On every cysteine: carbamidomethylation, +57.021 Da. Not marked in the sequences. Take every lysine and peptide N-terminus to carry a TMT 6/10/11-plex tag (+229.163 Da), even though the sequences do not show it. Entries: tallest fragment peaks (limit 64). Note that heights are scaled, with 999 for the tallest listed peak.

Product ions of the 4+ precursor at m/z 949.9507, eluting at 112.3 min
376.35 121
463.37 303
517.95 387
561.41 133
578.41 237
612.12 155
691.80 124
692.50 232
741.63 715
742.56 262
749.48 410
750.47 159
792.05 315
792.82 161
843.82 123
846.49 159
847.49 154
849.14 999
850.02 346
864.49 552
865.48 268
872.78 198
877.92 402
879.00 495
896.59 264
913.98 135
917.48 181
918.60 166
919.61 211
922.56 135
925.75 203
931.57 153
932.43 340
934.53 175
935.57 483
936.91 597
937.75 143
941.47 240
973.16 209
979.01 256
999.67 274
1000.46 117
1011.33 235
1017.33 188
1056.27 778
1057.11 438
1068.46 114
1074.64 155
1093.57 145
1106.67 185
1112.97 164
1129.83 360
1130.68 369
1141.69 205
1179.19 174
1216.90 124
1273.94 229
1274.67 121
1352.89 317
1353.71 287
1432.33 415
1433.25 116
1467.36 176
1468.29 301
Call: RGSDELFSTCVTNGPFIM(+15.99)SSNSASAAN(+0.98)GNDSK
Estimated confidence: probable
Next best: RGSDELFSTCVTNGPFIM(+15.99)SSNSASAANGN(+0.98)DSK (unlikely)
Chemical formula: C151[13C]8H252N42[15N]2O59S2; Mass error: +0.4 ppm; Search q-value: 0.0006; Protein's organism: Homo sapiens
Fragment ions (top candidate):
y1: 376.35
y2: 463.37
b7^2+: 517.95
b8^2+ or y3-NH3: 561.41
y3: 578.41
b9^2+: 612.12
b10^2+: 691.80
y4: 692.50
b11^2+: 741.63
y5: 749.48
y5 13C: 750.47
b12^2+: 792.05
y6-H2O: 846.49
b13^2+: 849.14
y6: 864.49
y6 13C: 865.48
b14^2+: 877.92
y7-H2O: 917.48
y7: 935.57
b16^2+: 999.67
b17^2+: 1056.27
y9: 1093.57
b18^2+: 1129.83
b20^2+: 1216.90
b21^2+: 1273.94
b23^2+: 1352.89
b26^2+: 1467.36

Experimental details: Source organism: Homo sapiens. Cleaved with trypsin. Precursors were fragmented using CID; instrument: Orbitrap Fusion Lumos. Expect fragment mass errors of up to 0.5 m/z.